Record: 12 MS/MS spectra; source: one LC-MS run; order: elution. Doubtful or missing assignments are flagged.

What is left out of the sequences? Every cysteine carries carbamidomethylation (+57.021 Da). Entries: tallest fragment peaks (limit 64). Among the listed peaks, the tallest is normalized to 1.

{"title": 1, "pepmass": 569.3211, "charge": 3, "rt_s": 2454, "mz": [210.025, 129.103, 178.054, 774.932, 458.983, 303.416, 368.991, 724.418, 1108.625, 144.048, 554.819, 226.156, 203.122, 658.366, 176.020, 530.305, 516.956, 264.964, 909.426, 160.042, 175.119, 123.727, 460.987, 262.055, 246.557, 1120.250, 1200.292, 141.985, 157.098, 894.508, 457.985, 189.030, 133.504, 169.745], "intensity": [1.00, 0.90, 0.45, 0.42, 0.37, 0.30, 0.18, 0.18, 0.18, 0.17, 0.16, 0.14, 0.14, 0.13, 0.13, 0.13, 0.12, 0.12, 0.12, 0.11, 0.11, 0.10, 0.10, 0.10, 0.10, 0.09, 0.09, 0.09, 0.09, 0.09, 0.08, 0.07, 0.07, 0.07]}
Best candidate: GVTGGPKPPQKQGAGGIR isolated at M+1 (probable)
Calculated mass: 1703.9431 Da | Share of listed intensity explained: 34% | Neutral mass: 1704.941 Da (M+1 peak) | Order not fixed by the main ion series: G1-V2, G4-K7, P8-K11, G13-I17
Annotated peaks:
  129.103 a2
  774.932 y16 2+
  724.418 y15 2+
  1108.625 y11
  554.819 y11 2+
  658.366 y7
  530.305 y6
  175.119 y1
  157.098 b2

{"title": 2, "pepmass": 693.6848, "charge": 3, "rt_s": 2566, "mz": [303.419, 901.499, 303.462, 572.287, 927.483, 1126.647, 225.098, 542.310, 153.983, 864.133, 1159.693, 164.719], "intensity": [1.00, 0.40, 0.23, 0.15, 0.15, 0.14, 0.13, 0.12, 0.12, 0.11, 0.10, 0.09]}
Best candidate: SHNNAYHQPKPYVPAAQR isolated at M+1 (possible)
Neutral mass: 2078.033 Da (M+1 peak)
Annotated peaks:
  901.499 y8
  927.483 y16 2+
  1126.647 y10
  225.098 b2
  542.310 y5

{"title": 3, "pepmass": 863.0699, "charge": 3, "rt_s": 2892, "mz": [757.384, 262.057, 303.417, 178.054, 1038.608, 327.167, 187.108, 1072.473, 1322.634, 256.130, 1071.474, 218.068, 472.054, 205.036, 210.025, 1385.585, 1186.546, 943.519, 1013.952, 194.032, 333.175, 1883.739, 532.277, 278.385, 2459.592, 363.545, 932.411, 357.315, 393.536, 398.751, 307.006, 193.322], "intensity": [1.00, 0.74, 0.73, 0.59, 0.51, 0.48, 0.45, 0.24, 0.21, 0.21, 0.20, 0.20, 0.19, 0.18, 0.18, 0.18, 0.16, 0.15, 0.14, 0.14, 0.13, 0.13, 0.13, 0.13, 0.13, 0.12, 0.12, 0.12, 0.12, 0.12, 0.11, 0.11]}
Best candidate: SVSAVDGNEQLYHQQGDPQQAGEK isolated at M+2 (probable)
Calculated mass: 2584.1790 Da | Share of listed intensity explained: 35% | Neutral mass: 2586.188 Da (M+2 peak) | Order not fixed by the main ion series: S1-V2, S3-V5, G7-Y12, H13-D17, P18-Q19, Q20-A21, G22-K24
Annotated peaks:
  757.384 y7
  327.167 b4-H2O
  187.108 b2
  1322.634 y12
  256.130 b3-H2O
  1071.474 y19 2+
  1013.952 y18 2+
  333.175 y3
  532.277 y5

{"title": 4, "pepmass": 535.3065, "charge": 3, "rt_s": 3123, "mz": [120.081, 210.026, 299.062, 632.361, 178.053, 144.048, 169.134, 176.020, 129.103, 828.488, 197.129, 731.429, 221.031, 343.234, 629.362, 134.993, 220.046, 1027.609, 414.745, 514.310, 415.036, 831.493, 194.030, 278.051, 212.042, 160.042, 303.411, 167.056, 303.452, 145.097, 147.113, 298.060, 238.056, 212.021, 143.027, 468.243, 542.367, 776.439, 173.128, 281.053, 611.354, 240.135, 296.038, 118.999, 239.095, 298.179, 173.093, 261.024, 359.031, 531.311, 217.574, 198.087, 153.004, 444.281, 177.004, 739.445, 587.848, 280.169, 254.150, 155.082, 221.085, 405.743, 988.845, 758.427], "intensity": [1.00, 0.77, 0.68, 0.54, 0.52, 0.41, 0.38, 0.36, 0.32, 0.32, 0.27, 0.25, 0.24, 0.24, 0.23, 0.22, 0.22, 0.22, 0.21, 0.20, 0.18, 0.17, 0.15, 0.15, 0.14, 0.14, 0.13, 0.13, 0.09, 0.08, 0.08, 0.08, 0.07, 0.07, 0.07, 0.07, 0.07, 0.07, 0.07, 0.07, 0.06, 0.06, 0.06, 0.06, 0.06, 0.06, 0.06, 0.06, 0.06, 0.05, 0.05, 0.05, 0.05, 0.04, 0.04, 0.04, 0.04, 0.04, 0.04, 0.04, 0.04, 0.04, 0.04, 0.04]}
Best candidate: AKATVSAFPVTSTPVK (confident)
Calculated mass: 1602.8981 Da | Error: -0.3 ppm | Share of listed intensity explained: 32% | Neutral mass: 1602.898 Da | Cleavage: one end was not made by the enzyme | Order not fixed by the main ion series: A1-A7, P14-V15
Annotated peaks:
  120.081 imm F
  632.361 y6
  129.103 y1-H2O
  828.488 y8
  731.429 y7
  343.234 y3
  629.362 b7
  414.745 y8 2+
  147.113 y1
  611.354 b7-H2O
  531.311 y5
  444.281 y4
  254.150 b3-NH3
  405.743 y8-H2O 2+
  758.427 b8-H2O

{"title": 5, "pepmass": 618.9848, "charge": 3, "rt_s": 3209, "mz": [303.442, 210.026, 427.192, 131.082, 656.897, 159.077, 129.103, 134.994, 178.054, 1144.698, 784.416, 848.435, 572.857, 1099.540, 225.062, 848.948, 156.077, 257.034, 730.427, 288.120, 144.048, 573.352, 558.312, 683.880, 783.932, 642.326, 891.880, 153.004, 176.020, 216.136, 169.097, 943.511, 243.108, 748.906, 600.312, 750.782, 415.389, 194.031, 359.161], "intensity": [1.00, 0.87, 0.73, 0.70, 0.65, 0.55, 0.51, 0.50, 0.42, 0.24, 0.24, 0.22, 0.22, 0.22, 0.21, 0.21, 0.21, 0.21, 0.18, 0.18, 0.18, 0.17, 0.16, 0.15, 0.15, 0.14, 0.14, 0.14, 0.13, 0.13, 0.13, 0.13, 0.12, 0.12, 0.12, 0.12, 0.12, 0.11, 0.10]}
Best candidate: SAEAEARALAELSKPSSH isolated at M+1 (confident)
Calculated mass: 1852.9279 Da | Share of listed intensity explained: 31% | Neutral mass: 1853.933 Da (M+1 peak) | Order not fixed by the main ion series: S1-A2, A6-E11, S13-K14, P15-S16
Annotated peaks:
  427.192 y4
  131.082 a2
  159.077 b2
  848.435 y16 2+
  1099.540 b11
  156.077 y1
  288.120 b3
  683.880 y13 2+
  642.326 y6
  243.108 y2
  359.161 b4

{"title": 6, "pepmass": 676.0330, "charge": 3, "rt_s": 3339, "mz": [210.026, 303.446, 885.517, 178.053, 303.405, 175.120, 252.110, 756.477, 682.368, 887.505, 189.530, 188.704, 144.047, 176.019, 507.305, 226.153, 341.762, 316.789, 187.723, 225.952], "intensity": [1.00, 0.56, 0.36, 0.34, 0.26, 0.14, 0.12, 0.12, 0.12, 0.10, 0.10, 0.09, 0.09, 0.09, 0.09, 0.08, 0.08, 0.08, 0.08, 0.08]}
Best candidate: HNAVFLENSKENQLLLR isolated at M+1 (probable); or HNAVFLEN(+0.98)SKENQLLLR (unlikely)
Calculated mass: 2024.0803 Da | Share of listed intensity explained: 26% | Neutral mass: 2025.077 Da (M+1 peak) | Order not fixed by the main ion series: H1-N2, A3-L6, E7-S9, N12-L16
Annotated peaks, assuming the first:
  885.517 y7
  175.120 y1
  252.110 b2
  756.477 y6
  682.368 b6
  887.505 y15 2+
  507.305 y8 2+

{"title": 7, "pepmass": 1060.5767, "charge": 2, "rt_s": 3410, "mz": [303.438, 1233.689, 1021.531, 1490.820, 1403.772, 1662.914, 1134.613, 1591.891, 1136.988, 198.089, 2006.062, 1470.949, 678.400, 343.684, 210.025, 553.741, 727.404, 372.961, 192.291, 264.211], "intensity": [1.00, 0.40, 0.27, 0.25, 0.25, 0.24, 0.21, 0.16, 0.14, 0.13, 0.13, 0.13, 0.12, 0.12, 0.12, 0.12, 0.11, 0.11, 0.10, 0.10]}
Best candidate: VANTAATSGIVLTSQTSTGALR isolated at M+1 (probable)
Calculated mass: 2118.1281 Da | Share of listed intensity explained: 42% | Neutral mass: 2119.139 Da (M+1 peak) | Order not fixed by the main ion series: V1-A5, G9-I10, T13-R22
Annotated peaks:
  1233.689 y12
  1021.531 y10
  1490.820 y15
  1403.772 y14
  1662.914 y17
  1134.613 y11
  1591.891 y16

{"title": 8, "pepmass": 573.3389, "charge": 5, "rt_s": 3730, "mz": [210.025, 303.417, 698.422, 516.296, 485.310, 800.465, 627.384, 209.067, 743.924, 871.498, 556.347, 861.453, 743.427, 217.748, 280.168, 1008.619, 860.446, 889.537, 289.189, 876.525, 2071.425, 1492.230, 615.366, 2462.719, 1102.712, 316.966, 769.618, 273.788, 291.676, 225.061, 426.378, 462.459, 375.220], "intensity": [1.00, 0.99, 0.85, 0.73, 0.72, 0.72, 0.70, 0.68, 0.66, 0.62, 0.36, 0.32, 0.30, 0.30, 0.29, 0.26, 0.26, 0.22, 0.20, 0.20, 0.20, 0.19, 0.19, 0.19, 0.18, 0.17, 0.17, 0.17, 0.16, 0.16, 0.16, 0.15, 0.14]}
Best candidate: STRAATLVAKATTAAAPVTAPLVAAAPVAAK isolated at M+2 (probable)
Calculated mass: 2859.6546 Da | Share of listed intensity explained: 41% | Neutral mass: 2861.658 Da (M+2 peak) | Order not fixed by the main ion series: S1-V8, K10-A16, P17-V23, P27-V28, A29-K31
Annotated peaks:
  698.422 y8
  485.310 y5
  800.465 b8
  627.384 y7
  743.924 b16 2+ isotope
  871.498 b9
  556.347 y6
  743.427 b16 2+
  289.189 y3

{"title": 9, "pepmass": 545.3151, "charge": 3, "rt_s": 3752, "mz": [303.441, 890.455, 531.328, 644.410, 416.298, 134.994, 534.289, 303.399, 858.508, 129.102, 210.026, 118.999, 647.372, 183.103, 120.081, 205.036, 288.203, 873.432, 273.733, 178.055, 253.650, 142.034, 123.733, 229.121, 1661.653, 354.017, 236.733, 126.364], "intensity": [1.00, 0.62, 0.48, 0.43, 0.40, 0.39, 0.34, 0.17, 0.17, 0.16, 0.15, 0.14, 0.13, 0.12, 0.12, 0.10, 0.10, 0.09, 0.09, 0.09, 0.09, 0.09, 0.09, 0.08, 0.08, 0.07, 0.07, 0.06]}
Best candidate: VRFMLQDVIDLRK isolated at M+1 (confident)
Calculated mass: 1631.9181 Da | Share of listed intensity explained: 51% | Neutral mass: 1632.923 Da (M+1 peak) | Order not fixed by the main ion series: V1-M4, L11-K13
Annotated peaks:
  890.455 b7
  531.328 y4
  644.410 y5
  416.298 y3
  534.289 b4
  858.508 y7
  129.102 y1-H2O
  647.372 b5
  120.081 imm F
  873.432 b7-NH3
  229.121 internal ID

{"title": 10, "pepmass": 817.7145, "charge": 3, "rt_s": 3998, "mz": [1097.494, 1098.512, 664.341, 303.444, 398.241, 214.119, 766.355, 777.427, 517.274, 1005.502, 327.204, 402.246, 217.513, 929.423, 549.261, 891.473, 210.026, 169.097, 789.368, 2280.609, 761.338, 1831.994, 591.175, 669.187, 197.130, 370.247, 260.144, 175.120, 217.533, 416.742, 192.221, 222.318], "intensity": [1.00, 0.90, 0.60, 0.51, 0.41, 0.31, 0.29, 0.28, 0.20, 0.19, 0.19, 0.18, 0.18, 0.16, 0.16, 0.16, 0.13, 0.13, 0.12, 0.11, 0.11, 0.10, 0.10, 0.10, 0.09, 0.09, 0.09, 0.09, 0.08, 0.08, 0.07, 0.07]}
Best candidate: AAALAIMDDDNSQENNLFDNIR isolated at M+1 (probable)
Calculated mass: 2449.1180 Da | Share of listed intensity explained: 37% | Neutral mass: 2450.122 Da (M+1 peak) | Order not fixed by the main ion series: I6-E14, N20-I21
Annotated peaks:
  664.341 y5
  398.241 b5
  214.119 b3
  777.427 y6
  517.274 y4
  1005.502 y8
  327.204 b4
  402.246 y3
  891.473 y7
  370.247 a5
  175.120 y1

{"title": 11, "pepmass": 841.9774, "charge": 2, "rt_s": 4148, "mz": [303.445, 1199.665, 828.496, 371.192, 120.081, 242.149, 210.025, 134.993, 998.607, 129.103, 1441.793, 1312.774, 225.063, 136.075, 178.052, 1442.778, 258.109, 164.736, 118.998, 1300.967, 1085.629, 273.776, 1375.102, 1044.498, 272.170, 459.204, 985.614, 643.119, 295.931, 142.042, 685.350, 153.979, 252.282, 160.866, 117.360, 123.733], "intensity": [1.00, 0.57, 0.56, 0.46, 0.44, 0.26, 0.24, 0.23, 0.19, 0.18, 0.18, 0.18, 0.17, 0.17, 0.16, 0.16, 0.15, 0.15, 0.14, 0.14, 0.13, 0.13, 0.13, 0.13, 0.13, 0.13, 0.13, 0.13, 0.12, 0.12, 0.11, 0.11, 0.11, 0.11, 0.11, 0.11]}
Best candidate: IQELNSGIGELRQLL (probable)
Calculated mass: 1681.9363 Da | Error: +2.4 ppm | Share of listed intensity explained: 35% | Neutral mass: 1681.940 Da | Cleavage: one end was not made by the enzyme | Order not fixed by the main ion series: I1-Q2, G7-I8, G9-L15
Annotated peaks:
  1199.665 y11
  828.496 y7
  371.192 b3
  242.149 b2
  998.607 y9
  1441.793 y13
  1312.774 y12
  1085.629 y10
  685.350 b6

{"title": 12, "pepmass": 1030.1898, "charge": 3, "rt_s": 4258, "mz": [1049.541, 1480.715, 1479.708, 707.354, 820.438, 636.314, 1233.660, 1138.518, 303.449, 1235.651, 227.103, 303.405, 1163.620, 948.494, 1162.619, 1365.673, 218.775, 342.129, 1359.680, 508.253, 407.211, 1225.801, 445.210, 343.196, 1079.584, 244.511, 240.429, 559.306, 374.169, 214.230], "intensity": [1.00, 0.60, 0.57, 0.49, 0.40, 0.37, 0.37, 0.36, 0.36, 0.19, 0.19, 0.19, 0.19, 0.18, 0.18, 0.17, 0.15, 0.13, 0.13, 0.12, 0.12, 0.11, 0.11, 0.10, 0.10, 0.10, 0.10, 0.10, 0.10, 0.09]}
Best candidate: IIDPYRASYGVEDPEFAITQLAQTTMR isolated at M+3 (probable)
Calculated mass: 3084.5226 Da | Share of listed intensity explained: 73% | Neutral mass: 3087.548 Da (M+3 peak) | Order not fixed by the main ion series: I1-V11, E12-D13, P14-F16, T25-R27
Annotated peaks:
  1049.541 y9
  1480.715 b13 isotope
  1479.708 b13
  707.354 y6
  820.438 y7
  636.314 y5
  1233.660 y11
  1235.651 b11
  227.103 internal PE
  1163.620 y10 isotope
  948.494 y8
  1162.619 y10
  342.129 internal EDP
  508.253 y4
  407.211 y3
  445.210 internal PEFA
  343.196 internal ITQ
  374.169 internal PEF

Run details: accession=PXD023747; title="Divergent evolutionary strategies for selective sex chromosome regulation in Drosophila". The material is from Drosophila virilis. The study asks how the dosage compensation complex selects X-chromosome binding sites in Drosophila virilis compared with D. melanogaster. FLAG-tagged virilis MSL2 was affinity-purified and its interacting proteins identified by label-free mass spectrometry against FLAG-only control pull-downs, with 4 biological replicates each. Conditions of this sample: treatment: FLAG pull-down of MSL2vir-FLAG; extract: anti-FLAG affinity purification, on-bead tryptic digest. Cleaved with trypsin. MS instrument: Q Exactive HF | fragmentation: HCD.